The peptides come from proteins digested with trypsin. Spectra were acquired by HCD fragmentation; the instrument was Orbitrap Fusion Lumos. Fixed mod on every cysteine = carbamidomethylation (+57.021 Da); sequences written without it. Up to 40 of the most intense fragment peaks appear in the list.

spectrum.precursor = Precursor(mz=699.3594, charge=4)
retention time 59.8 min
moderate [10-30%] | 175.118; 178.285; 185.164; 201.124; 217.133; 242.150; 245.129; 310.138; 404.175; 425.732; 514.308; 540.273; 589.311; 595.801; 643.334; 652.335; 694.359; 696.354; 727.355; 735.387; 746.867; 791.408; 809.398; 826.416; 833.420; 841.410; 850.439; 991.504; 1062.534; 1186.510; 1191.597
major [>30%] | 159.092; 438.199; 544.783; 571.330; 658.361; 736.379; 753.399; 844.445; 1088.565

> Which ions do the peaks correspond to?
175.118	y1 +R
514.308	y3 +PK(+114.04)
571.330	y4 +G
658.361	y5 +S
844.445	y6 +W
991.504	y7 +F
1088.565	y8 +P
544.783	y8^2+
242.150	b2 +QL
753.399	b6
425.732	b7^2+ +P
1062.534	b9 +PD
595.801	b10^2+ +Q
652.335	b11^2+ +L
826.416	y6-18
589.311	b5-17
735.387	b6-18
736.379	b6-17
833.420	b7-17
643.334	b11-18^2+
694.359	b12-17^2+
809.398	b15-18^2+
217.133	int FP-28
245.129	int FP
310.138	int PPD
438.199	int PPDQ
159.092	imm. W

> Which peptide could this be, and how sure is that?
QLLHNFPPDQLTSSGAPFWSGPK(+114.04)R (prob. 0.99)